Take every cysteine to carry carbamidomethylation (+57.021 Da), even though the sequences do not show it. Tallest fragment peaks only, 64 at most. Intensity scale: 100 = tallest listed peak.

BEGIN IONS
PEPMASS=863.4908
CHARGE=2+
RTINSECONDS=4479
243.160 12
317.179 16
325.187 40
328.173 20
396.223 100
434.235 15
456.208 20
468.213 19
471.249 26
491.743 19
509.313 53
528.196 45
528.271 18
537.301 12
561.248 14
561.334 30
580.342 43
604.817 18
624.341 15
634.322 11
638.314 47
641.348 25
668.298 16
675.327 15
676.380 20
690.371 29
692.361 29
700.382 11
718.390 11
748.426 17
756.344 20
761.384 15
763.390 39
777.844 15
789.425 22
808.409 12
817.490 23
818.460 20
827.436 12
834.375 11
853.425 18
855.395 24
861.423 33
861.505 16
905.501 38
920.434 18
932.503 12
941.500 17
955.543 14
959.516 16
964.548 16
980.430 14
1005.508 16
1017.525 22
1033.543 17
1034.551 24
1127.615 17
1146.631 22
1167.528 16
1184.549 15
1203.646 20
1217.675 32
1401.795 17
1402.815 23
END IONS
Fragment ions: [(676.380, "y6"), (818.460, "y8"), (905.501, "y9"), (1033.543, "y10"), (1146.631, "y11"), (1217.675, "y12"), (1401.795, "y14"), (325.187, "b3"), (396.223, "b4"), (509.313, "b5"), (580.342, "b6")]
Top candidate: [Delta:H(2)C(2)]-QGIALALQSAADVLTTK
Match confidence: highly likely
Bond coverage: 8 of 16; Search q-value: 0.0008; Precursor neutral mass: 1724.967 Da; Order taken from the database: Q1-I3, D12-K17

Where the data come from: This sample is of Arabidopsis thaliana origin. Sample conditions: extract: IgG bead affinity purification, in-gel tryptic digest. Enzyme used for proteolysis: trypsin. Analysis was carried out on maXis.